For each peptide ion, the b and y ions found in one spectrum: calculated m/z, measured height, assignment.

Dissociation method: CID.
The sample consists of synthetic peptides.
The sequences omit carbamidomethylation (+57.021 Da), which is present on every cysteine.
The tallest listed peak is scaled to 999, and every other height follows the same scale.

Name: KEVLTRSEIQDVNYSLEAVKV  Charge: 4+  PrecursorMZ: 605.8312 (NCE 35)
173.128 2 y3++
179.110 2 b3++
208.647 2 y4++
243.154 13 b6+++
246.181 226 y2
258.145 3 b2
272.164 10 b7+++
273.168 6 y5++
286.176 7 b5++
315.178 10 b8+++
329.710 36 y6++
345.250 65 y3
352.873 11 b9+++
357.213 18 b3
364.227 7 b6++
373.226 47 y7++
416.287 115 y4
433.902 60 b11+++
454.758 57 y8++
466.924 179 b12+++
470.297 23 b4
472.264 17 b8++
504.939 78 b13+++
511.779 93 y9++
528.806 57 b9++
545.329 283 y5
559.293 432 b14+++
561.314 41 y10++
571.345 17 b5
588.304 439 b15+++
592.835 63 b10++
618.827 8 y11++
625.999 24 b16+++
650.349 385 b11++
658.413 144 y6
669.013 363 b17+++
688.704 21 y18+++
692.692 999 b18+++
699.883 351 b12++
721.727 16 y19+++
727.446 126 b6
739.398 19 y13++
745.445 207 y7
756.904 338 b13++
803.920 8 y14++
814.478 13 b7
838.436 217 b14++
847.436 8 y15++
881.952 215 b15++
908.509 81 y8
925.486 7 y16++
938.494 84 b16++
943.521 4 b8
1003.015 57 b17++
1022.552 68 y9
1032.552 4 y18++
1038.534 500 b18++
1056.605 3 b9
1088.068 865 b19++
1236.647 2 y11
1398.759 1 b12

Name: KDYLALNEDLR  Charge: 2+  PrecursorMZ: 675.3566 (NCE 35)
244.129 96 b2
288.203 964 y2
296.160 4 b5++
323.661 1 y5++
380.203 3 y6++
403.230 55 y3
407.193 44 b3
472.264 9 y8++
474.245 13 b8++
520.277 108 b4
532.273 61 y4
553.796 14 y9++
588.301 16 b10++
591.314 131 b5
611.309 10 y10++
646.315 296 y5
704.398 119 b6
759.400 374 y6
818.441 28 b7
830.437 562 y7
943.521 172 y8
947.483 38 b8
1062.510 999 b9
1106.584 238 y9
1175.594 30 b10
1221.611 298 y10

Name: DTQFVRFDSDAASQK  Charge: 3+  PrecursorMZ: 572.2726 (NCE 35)
217.082 94 b2
217.124 94 y4++
252.642 10 y5++
275.171 9 y2
310.156 31 y6++
345.140 89 b3
353.672 33 y7++
362.203 108 y3
374.193 84 b6++
411.185 21 y8++
433.241 174 y4
447.727 33 b7++
484.720 46 y9++
492.209 172 b4
504.278 141 y5
505.241 303 b8++
548.757 116 b9++
562.770 725 y10++
591.277 129 b5
606.270 91 b10++
612.304 474 y11++
619.305 134 y6
641.789 164 b11++
677.307 324 b12++
685.839 999 y12++
706.337 245 y7
720.823 35 b13++
747.378 63 b6
749.868 614 y13++
784.852 47 b14++
821.364 65 y8
894.447 11 b7
968.432 65 y9
1009.474 17 b8
1096.506 5 b9
1211.533 5 b10
1282.570 2 b11
1353.607 1 b12

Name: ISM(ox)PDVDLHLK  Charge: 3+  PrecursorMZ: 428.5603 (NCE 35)
147.113 13 y1
199.132 15 y3++
201.123 114 b2
255.674 134 y4++
260.197 31 y2
313.187 46 y5++
348.159 52 b3
362.721 227 y6++
397.256 45 y3
420.235 26 y7++
445.212 3 b4
468.761 512 y8++
510.340 132 y4
512.742 23 b9++
560.238 123 b5
569.284 26 b10++
585.795 999 y10++
625.367 122 y5
659.307 12 b6
724.435 39 y6
774.334 32 b7
839.462 16 y7
887.418 2 b8
936.515 201 y8
1024.477 3 b9

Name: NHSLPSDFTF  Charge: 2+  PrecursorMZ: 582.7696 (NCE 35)
166.086 21 y1
252.109 11 b2
267.134 151 y2
275.143 1 b5++
339.141 9 b3
376.172 3 b7++
414.202 34 y3
449.706 80 b8++
452.225 163 b4
500.230 999 b9++
525.748 3 y9++
529.229 17 y4
549.278 8 b5
616.261 7 y5
636.310 24 b6
713.314 228 y6
751.337 66 b7
826.398 4 y7
898.405 270 b8
913.430 6 y8
999.453 240 b9

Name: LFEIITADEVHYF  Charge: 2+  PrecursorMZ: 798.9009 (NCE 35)
261.160 85 b2
329.150 54 y2
390.202 238 b3
405.177 1 y6++
466.208 241 y3
491.219 8 y8++
503.286 318 b4
547.761 5 y9++
565.277 99 y4
604.303 51 y10++
616.370 252 b5
634.830 72 b11++
668.825 25 y11++
694.320 153 y5
716.361 129 b12++
717.418 179 b6
742.359 20 y12++
788.455 90 b7
809.346 321 y6
880.384 471 y7
903.482 72 b8
981.431 999 y8
1032.525 70 b9
1094.515 546 y9
1131.593 158 b10
1207.599 154 y10
1268.652 109 b11
1336.642 111 y11
1431.715 13 b12
1483.710 3 y12

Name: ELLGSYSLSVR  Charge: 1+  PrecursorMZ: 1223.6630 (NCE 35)
356.218 5 b3
361.219 22 y3
413.239 16 b4
474.303 66 y4
500.271 14 b5
561.336 73 y5
663.335 24 b6
724.399 87 y6
750.367 22 b7
811.431 67 y7
863.451 9 b8
868.452 133 y8
950.483 22 b9
981.536 85 y9
1049.551 5 b10
1094.620 999 y10

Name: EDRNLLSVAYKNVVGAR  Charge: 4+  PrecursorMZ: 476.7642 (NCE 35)
152.092 1 y3++
175.119 20 y1
201.627 25 y4++
245.077 2 b2
246.156 9 y2
248.489 1 y7+++
251.161 5 y5++
258.114 2 b4++
303.178 548 y3
308.182 6 y6++
314.656 32 b5++
326.522 3 y9+++
359.545 63 y10+++
371.198 248 b6++
372.230 103 y7++
388.556 181 y11+++
401.178 13 b3
402.246 142 y4
414.714 62 b7++
426.251 61 y12+++
453.761 237 y8++
463.945 80 y13+++
464.248 80 b8++
489.280 453 y9++
499.767 53 b9++
501.314 7 y5
501.604 170 b13+++
501.960 170 y14+++
515.221 11 b4
534.626 441 b14+++
538.814 239 y10++
553.993 15 y15+++
577.313 5 b16+++
582.330 999 y11++
592.336 5 y16+++
615.357 26 y6
628.305 102 b5
638.872 68 y12++
645.346 31 b11++
695.414 1 y13++
702.367 242 b12++
741.389 76 b6
743.452 101 y7
751.902 644 b13++
752.436 644 y14++
801.436 6 b14++
828.421 26 b7
830.486 1 y15++
865.465 1 b16++
906.516 1 y8
927.489 4 b8
977.553 1 y9
998.527 1 b9
1161.590 3 b10
1163.653 1 y11

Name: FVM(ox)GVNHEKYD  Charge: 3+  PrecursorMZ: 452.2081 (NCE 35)
134.045 4 y1
213.105 2 y3++
247.144 124 b2
297.108 33 y2
346.156 12 y5++
394.180 48 b3
403.177 53 y6++
425.203 32 y3
465.711 4 b8++
481.222 176 y8++
529.758 9 b9++
550.269 3 b5
554.246 23 y4
554.740 999 y9++
604.274 150 y10++
611.290 17 b10++
664.312 4 b6
691.305 11 y5
801.371 1 b7
805.348 9 y6
904.416 1 y7
930.414 1 b8
1058.509 1 b9